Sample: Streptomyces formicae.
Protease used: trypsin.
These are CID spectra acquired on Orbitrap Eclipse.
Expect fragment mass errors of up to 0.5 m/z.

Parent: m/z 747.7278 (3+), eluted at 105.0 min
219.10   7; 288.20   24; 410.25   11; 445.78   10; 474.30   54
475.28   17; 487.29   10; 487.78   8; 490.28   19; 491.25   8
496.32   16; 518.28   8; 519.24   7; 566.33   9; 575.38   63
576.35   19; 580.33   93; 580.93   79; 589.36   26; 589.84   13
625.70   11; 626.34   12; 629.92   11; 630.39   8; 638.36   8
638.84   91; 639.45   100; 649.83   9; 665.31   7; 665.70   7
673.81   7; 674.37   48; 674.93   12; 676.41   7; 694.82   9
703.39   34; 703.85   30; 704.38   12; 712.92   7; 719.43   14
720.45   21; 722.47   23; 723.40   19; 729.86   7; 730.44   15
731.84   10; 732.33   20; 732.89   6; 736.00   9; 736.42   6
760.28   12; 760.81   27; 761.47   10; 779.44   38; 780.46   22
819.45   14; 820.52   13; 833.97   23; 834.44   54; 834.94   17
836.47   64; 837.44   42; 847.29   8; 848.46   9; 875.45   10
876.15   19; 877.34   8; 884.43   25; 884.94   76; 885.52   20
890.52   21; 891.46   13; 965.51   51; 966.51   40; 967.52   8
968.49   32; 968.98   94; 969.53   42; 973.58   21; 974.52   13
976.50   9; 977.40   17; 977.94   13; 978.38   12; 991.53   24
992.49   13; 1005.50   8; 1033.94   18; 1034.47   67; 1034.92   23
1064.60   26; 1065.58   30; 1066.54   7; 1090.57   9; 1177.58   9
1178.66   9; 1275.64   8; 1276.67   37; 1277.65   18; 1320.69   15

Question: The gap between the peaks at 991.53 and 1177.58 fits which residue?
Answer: Gap: 186.05 | Match: tryptophan (W) | Residue mass: 186.08

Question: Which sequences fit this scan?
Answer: [TMTpro]-TAAGDVATWVEGGFTWIR - high, 99%

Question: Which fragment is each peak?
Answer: [(580.33, "b9-18(2+)"), (638.84, "b10(2+)"), (884.94, "b15(2+)"), (1034.47, "b17(2+)"), (836.47, "y7"), (575.38, "y4"), (474.30, "y3"), (965.51, "y8"), (837.44, "y7 M+1"), (966.51, "y8 M+1"), (779.44, "y6"), (1276.67, "b10"), (703.39, "b11(2+)"), (968.49, "b16-18(2+)"), (1064.60, "y9"), (589.36, "b9(2+)"), (991.53, "b8"), (288.20, "y2"), (722.47, "y5"), (833.97, "b14(2+)"), (780.46, "y6 M+1"), (720.45, "b5"), (973.58, "b8-18"), (890.52, "b7"), (576.35, "y4 M+1"), (1277.65, "b10 M+1"), (475.28, "y3 M+1"), (992.49, "b8 M+1"), (974.52, "b8-18 M+1"), (891.46, "b7 M+1"), (629.92, "b10-18(2+)"), (625.70, "y10(2+)"), (731.84, "b12(2+)"), (875.45, "b15-18(2+)"), (1177.58, "b9"), (676.41, "y11(2+)")]

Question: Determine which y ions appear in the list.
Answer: y2, y3, y4, y5, y6, y7, y8, y9, y10 and y11.